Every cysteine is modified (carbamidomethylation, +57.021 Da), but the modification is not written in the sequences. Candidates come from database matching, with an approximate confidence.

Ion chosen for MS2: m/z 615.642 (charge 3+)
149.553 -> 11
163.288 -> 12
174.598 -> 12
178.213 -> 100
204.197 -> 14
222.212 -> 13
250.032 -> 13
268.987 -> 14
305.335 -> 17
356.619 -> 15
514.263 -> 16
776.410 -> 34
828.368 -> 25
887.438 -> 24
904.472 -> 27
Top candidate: NSHTIM[+15.9949]QIQCK[+114.0429]GGLK
How sure: uncertain
Also possible: nothing close
Observed mass: 1843.904 Da
Annotation: {"y6+": 776.41, "y7+": 904.47, "b7+": 828.37, "y7-NH3+": 887.44}

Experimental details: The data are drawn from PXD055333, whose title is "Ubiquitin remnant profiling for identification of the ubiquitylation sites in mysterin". Taxonomy: Homo sapiens. The sample: strain: HEK293T; material: cells; extract: K-ε-GG ubiquitin remnant peptide enrichment. Protease for the digest: trypsin. Peptides were fragmented with HCD and the spectra were recorded on Orbitrap Fusion Lumos.